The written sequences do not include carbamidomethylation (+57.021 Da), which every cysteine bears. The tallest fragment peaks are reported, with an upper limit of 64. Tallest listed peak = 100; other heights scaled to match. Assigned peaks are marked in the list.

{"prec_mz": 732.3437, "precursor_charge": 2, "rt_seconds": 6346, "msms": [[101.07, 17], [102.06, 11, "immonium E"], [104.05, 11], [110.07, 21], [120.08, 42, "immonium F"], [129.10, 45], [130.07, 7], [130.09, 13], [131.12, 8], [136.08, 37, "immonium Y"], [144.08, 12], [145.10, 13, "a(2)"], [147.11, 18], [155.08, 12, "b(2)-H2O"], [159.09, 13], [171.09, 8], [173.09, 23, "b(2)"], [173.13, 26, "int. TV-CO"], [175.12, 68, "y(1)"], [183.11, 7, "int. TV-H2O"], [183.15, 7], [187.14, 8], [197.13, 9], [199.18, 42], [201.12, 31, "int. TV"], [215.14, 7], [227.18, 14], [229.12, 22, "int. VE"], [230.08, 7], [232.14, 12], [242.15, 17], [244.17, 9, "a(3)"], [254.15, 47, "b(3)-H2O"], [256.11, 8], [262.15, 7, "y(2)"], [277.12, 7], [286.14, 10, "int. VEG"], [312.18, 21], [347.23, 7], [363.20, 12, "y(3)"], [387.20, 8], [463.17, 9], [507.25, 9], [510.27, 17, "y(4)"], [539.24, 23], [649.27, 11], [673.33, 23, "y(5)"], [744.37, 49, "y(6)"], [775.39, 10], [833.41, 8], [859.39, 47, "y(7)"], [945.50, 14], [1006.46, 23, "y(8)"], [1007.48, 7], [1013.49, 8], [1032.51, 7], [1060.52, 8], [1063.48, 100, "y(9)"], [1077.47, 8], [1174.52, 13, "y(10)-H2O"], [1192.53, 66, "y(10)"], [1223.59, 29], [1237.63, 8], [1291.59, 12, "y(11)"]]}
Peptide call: ATVEGFDAYFTSR - confident
PTMs: none | Molecular formula: C66H94N16O22 | Precursor mass error: -0.0 ppm | Backbone bonds with an ion: 11 of 12 | Source protein: Metabotropic glutamate receptor 7 (Grm7, Q68ED2) | Taxon: Mus musculus

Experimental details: The sample was obtained from Mus musculus. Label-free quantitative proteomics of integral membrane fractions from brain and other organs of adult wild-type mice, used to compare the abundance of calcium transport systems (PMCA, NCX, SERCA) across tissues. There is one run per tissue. The sample: genotype: wild type; material: forebrain; extract: integral membrane fraction (carbonate-extracted); time: adult. The digestion used trypsin.